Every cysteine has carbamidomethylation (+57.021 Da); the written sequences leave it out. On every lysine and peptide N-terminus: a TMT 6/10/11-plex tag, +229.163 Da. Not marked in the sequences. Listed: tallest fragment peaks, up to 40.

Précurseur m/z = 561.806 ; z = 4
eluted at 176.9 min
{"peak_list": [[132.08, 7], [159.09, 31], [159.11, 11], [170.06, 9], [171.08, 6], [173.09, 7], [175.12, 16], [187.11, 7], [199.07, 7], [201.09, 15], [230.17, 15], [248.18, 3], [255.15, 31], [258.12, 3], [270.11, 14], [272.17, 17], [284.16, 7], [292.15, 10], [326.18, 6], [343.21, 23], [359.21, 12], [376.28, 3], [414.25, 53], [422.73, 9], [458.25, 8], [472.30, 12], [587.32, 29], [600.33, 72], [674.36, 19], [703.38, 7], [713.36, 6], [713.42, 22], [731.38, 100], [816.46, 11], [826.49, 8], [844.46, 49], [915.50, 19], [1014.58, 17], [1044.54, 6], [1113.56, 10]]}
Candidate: ELDSGLAESVSTLIWAAPR [confident]
Elemental formula: C97[13C]4H163N24[15N]O32
Protein match: IST1 homolog (IST1, P53990)
Species: Homo sapiens
Residues whose order the peaks leave open: S9-V10, S11-T12
Identified fragments:
  159.09 W immonium
  159.11 int SV-CO
  173.09 int AE-CO
  175.12 y1
  187.11 int SV
  201.09 int AE
  230.17 whole tag
  255.15 y2-NH3
  258.12 int WA
  272.17 y2
  292.15 y5-NH3(2+)
  326.18 y3-NH3
  343.21 y3
  359.21 b1
  414.25 y4
  472.30 b2
  587.32 b3
  600.33 y5
  674.36 b4
  703.38 a5
  713.36 b5-H2O
  713.42 y6
  731.38 b5
  816.46 a6
  826.49 y7
  844.46 b6
  915.50 b7
  1014.58 y9
  1044.54 b8
  1113.56 b9-H2O

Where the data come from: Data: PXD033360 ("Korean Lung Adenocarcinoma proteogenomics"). The sample material stems from Homo sapiens. Conditions of this sample: material: lung tissue; clinical group: never-smoker lung adenocarcinoma without EGFR or ALK alteration; extract: tryptic peptides, high-pH reversed-phase fraction, global proteome; fraction: 5. Cleaved with trypsin. Spectra from Q Exactive, fragmentation method HCD.